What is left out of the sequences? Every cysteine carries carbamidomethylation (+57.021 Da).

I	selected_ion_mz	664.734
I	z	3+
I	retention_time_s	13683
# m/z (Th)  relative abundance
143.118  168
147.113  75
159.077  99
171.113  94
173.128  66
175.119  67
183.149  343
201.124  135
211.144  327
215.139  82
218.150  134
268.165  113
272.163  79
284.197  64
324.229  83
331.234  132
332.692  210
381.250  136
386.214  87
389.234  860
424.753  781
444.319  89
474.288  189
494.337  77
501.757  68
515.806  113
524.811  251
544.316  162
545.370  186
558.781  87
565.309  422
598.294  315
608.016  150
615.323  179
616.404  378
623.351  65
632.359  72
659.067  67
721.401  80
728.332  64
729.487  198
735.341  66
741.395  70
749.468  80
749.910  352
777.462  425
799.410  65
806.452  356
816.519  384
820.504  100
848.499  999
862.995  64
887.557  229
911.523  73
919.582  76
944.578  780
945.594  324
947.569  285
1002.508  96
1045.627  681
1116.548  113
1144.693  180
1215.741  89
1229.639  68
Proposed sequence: RVPPDVLAVTGASLATLLAK (confident, 99%)
Chemical formula: C90H158N24O26 | Calculated monoisotopic mass: 1991.1779 Da | Bond coverage: 15 of 19
Labelled peaks: 143.12 (internal AV-CO), 147.11 (y1), 159.08 (internal TG), 171.11 (internal AV), 201.12 (y2-NH3), 215.14 (internal TL), 218.15 (y2), 272.16 (internal AVT), 284.20 (internal VLA), 331.23 (y3), 332.69 (b6^2+), 389.23 (b7^2+), 424.75 (b8^2+), 444.32 (y4), 474.29 (b9^2+), 515.81 (b10-H2O^2+), 524.81 (b10^2+), 544.32 (b11-H2O^2+), 545.37 (y5), 565.31 (b5), 616.40 (y6), 623.35 (b13-H2O^2+), 632.36 (b13^2+), 729.49 (y7), 749.47 (a7), 777.46 (b7), 816.52 (y8), 820.50 (a8), 848.50 (b8), 887.56 (y9), 944.58 (y10), 947.57 (b9), 1045.63 (y11), 1144.69 (y12), 1215.74 (y13)

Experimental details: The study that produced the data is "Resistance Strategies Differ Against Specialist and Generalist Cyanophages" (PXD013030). Conditions of this sample: organism: Synechococcus; treatment: cyanophage infection. enzyme=trypsin. Run on Q Exactive, fragmented with HCD.